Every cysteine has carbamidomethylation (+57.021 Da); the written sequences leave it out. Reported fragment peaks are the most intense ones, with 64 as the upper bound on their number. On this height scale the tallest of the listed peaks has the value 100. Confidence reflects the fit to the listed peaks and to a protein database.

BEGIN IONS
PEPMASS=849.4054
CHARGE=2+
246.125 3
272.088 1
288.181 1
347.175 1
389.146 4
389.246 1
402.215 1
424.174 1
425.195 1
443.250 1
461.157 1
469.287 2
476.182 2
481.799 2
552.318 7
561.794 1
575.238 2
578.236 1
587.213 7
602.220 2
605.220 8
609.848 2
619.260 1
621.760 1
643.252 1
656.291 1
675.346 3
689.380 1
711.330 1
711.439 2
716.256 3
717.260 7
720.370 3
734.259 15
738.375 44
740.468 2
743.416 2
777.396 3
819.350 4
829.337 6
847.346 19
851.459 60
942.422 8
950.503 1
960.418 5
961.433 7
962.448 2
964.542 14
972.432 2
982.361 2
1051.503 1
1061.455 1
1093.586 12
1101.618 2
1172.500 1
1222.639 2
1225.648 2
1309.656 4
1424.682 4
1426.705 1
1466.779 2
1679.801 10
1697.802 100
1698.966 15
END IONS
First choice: SWDSEEILEGYK(+86.04)R
Conf.: 90%
Competing matches: none
Chemical formula: C75H112N18O27 | Calculated monoisotopic mass: 1696.7944 Da | Matched intensity: 78% | Bond coverage: 9 of 12 | Protein match: Asparagine--tRNA ligase, cytoplasmic (Nars1, Q8BP47) | Precursor neutral mass: 1696.796 Da | Residues whose order the peaks leave open: S1-W2, E9-G10, K12-R13
Ions assigned: {"prec": 1697.802, "y6": 851.459, "y5": 738.375, "b7": 847.346, "b6": 734.259, "y7": 964.542, "y8": 1093.586, "b5": 605.220, "b8-H2O": 942.422, "b5-H2O": 587.213, "y3": 552.318, "b7-H2O": 829.337, "b8": 960.418, "a7": 819.350, "y11": 1424.682, "b3": 389.146, "y10": 1309.656, "y5-H2O": 720.370, "b6-H2O": 716.256, "a2": 246.125, "b4": 476.182, "y9": 1222.639, "y2": 389.246}

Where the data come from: Derived from Mus musculus. Sample conditions: material: kidney. Cleaved with trypsin. For these measurements the instrument was timsTOF Pro. Peaks come from MaxQuant's processed lists, in which most multiply charged fragments are given as 1+.